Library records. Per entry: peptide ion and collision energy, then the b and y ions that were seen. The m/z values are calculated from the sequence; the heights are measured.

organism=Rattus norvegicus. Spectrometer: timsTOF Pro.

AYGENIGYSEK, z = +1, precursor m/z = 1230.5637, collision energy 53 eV
526.251 98 y4
583.272 100 y5
696.356 77 y6
810.399 92 y7
868.384 18 b8
1084.458 56 b10

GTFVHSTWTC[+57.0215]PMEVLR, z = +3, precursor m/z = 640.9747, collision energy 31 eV
288.203 9 y2
372.707 28 y6^2+
387.271 14 y3
405.213 3 b4
452.723 20 y7^2+
458.719 19 b8^2+
503.246 13 y8^2+
509.243 12 b9^2+
516.314 16 y4
542.272 9 b5
589.258 20 b10^2+
596.286 16 y9^2+
629.304 8 b6
647.354 30 y5
690.326 8 y11^2+
703.305 5 b12^2+
730.352 15 b7
744.407 100 y6
758.855 7 y12^2+
881.924 9 y14^2+
904.438 16 y7
916.431 5 b8
1005.486 7 y8
1017.479 9 b9
1177.510 10 b10

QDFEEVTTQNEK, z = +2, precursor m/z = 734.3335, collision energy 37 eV
276.155 37 y2
390.198 75 y3
391.161 61 b3
520.204 27 b4
619.305 100 y5
649.246 57 b5
720.352 67 y6
819.421 53 y7
948.463 68 y8
1077.506 50 y9
1078.469 62 b9
1224.574 9 y10

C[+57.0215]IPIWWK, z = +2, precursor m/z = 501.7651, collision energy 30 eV
333.192 59 y2
519.271 54 y3
632.355 27 y4
670.338 41 b5
729.408 100 y5

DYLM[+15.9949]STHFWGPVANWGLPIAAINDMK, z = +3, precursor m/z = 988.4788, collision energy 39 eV
346.176 61 y6^2+
393.180 18 y3
486.763 100 y9^2+
507.223 61 y4
599.255 56 b9^2+
620.307 18 y5
664.855 58 y12^2+
676.292 74 b11^2+
691.344 87 y6
721.877 79 y13^2+
725.827 98 b12^2+
761.345 71 b13^2+
762.381 16 y7
818.367 64 b14^2+
911.406 37 b15^2+
939.917 30 b16^2+
972.518 71 y9
996.459 60 b17^2+
1044.985 85 b18^2+
1050.540 8 y19^2+
1101.527 48 b19^2+
1142.624 55 y11
1197.503 24 b9
1286.627 73 y23^2+
1328.703 8 y12
1513.783 37 y14
1521.683 34 b13

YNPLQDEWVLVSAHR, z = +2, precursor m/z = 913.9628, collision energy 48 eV
278.114 60 b2
312.178 100 y2
375.166 67 b3
383.215 18 y3
470.247 91 y4
488.250 43 b4
569.315 34 y5
682.399 62 y6
731.336 48 b6
781.468 69 y7
860.378 57 b7
967.547 18 y8
1096.590 81 y9
1145.526 24 b9
1211.617 28 y10
1339.675 21 y11

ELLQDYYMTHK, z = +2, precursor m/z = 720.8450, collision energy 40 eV
243.134 58 b2
356.218 77 b3
385.219 100 y3
516.260 51 y4
599.304 18 b5
679.323 65 y5
842.387 43 y6
957.413 19 y7
1085.472 43 y8
1198.556 87 y9

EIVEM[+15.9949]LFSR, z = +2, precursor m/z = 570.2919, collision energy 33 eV
243.134 74 b2
262.151 96 y2
409.219 100 y3
522.303 43 y4
669.339 14 y5
798.381 57 y6
897.450 82 y7
1010.534 75 y8

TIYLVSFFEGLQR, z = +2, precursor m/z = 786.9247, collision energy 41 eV
215.139 98 b2
378.202 75 b3
473.283 75 y4
491.286 64 b4
602.326 35 y5
749.394 57 y6
896.462 11 y7
983.495 52 y8
1082.563 100 y9
1195.647 26 y10
1358.710 47 y11

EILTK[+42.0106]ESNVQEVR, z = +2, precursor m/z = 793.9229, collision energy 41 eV
243.134 98 b2
356.218 97 b3
403.230 68 y3
457.266 23 b4
531.289 85 y4
627.371 49 b5
630.357 69 y5
744.400 54 y6
756.414 54 b6
831.432 86 y7
843.446 20 b7
957.489 38 b8
960.474 100 y8
1056.557 19 b9
1130.580 30 y9
1231.628 66 y10
1313.658 32 b11
1344.712 41 y11

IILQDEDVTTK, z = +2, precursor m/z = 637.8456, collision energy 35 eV
227.175 53 b2
248.160 61 y2
340.259 66 b3
349.208 67 y3
563.304 11 y5
583.345 47 b5
692.346 52 y6
807.373 54 y7
926.483 28 b8
935.432 53 y8
1048.516 100 y9